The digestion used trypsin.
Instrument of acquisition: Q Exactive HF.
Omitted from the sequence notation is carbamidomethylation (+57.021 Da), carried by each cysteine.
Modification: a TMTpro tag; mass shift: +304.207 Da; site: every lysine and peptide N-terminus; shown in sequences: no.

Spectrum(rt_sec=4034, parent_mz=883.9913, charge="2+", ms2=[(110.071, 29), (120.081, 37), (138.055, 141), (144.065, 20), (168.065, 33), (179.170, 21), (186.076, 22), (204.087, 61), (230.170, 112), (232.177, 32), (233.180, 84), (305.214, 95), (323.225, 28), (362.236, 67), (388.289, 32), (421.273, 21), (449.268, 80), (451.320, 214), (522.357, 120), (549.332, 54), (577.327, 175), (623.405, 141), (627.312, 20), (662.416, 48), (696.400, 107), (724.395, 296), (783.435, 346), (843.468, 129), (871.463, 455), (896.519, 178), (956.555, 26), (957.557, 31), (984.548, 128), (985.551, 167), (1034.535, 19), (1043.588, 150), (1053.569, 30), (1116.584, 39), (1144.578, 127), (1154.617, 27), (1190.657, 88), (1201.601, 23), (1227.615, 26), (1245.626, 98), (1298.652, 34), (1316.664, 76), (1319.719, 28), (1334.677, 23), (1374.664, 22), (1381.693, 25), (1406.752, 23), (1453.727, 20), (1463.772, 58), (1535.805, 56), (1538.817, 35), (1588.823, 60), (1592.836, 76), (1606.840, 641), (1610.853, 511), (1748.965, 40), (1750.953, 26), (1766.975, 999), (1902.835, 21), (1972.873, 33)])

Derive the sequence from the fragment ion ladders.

Precursor (2+) at m/z 883.9913: neutral mass 1765.968 Da.

The y ions, taken from the C-terminus, build up from water plus a proton (19.018):
y1 451.320: +432.302 = K(+304.21)
y2 522.357: +71.037 = A
y3 623.405: +101.048 = T
y4 783.435: +160.030 = C(+57.02)
y5 896.519: +113.084 = L/I
y6 1043.588: +147.069 = F
y7 1190.657: +147.069 = F
From the end of the y ladder to the whole peptide (MH+): 576.32 = an unread stretch

The b-ion series, read from the N-terminus, with a start of 1.007 (one proton):
b1 362.236: +361.229 = G with the terminal +304.21
b2 449.268: +87.032 = S
b3 577.327: +128.059 = Q
b4 724.395: +147.068 = F
b5 871.463: +147.068 = F
b6 984.548: +113.085 = L/I
b7 1144.578: +160.030 = C(+57.02)
b8 1245.626: +101.048 = T
b9 1316.664: +71.038 = A
How far from the last b ion to MH+ minus water? 432.30 = K(+304.21)

The peptide that matches is GSQFFICTAK, with a calculated mass of 1765.968 Da. Caveat: nothing in these steps tells L from I.

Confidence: 99%
Labelled peaks: 1766.98 parent, 871.46 b5, 783.44 y4, 724.40 b4, 451.32 y1, 896.52 y5, 577.33 b3, 1043.59 y6, 623.41 y3, 843.47 a5, 984.55 b6, 1144.58 b7, 522.36 y2, 696.40 a4, 1245.63 b8, 305.21 intact tag, 1190.66 y7, 449.27 b2, 1316.66 b9, 362.24 b1, 549.33 a3, 1116.58 a7, 120.08 imm. F, 1298.65 b9-H2O, 957.56 a6 iso1, 956.56 a6, 1227.62 b8-H2O, 421.27 a2